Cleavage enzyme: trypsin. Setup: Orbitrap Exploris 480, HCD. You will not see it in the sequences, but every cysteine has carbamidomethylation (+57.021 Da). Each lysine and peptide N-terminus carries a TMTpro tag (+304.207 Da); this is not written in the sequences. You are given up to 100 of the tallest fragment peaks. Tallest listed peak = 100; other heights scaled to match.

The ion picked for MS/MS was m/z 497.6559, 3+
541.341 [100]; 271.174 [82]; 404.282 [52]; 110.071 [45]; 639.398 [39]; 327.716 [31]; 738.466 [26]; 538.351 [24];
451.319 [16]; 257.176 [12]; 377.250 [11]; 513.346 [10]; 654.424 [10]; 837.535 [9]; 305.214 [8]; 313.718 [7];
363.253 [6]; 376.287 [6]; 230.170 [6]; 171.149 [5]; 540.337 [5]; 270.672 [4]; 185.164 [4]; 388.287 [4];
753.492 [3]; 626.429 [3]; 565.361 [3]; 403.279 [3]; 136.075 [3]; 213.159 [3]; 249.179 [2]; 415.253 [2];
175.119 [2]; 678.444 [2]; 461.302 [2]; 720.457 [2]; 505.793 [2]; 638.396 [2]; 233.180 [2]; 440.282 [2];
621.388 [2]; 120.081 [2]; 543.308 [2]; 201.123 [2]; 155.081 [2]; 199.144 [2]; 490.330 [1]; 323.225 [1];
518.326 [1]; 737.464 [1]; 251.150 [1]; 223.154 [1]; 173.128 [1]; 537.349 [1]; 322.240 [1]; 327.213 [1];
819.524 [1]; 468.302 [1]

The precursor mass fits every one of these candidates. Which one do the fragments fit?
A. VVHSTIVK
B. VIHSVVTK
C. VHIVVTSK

VHIVVTSK (C). Matched b and y ions per candidate: 2 for A, 5 for B and 12 for C.

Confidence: 0.99
Assignments:
mz,ion
451.319,y1
538.351,y2
639.398,y3
738.466,y4
837.535,y5
404.282,b1
541.341,b2
271.174,b2(2+)
654.424,b3
327.716,b3(2+)
753.492,b4
377.250,b4(2+)
621.388,y3-18
720.457,y4-18
819.524,y5-18
468.302,b6-18(2+)
376.287,a1
513.346,a2
626.429,a3
171.149,internal VV-28
173.128,internal VT-28
185.164,internal IV-28
199.144,internal VV
201.123,internal VT
213.159,internal IV
223.154,internal HI-28
251.150,internal HI
110.071,immonium H
305.214,intact tag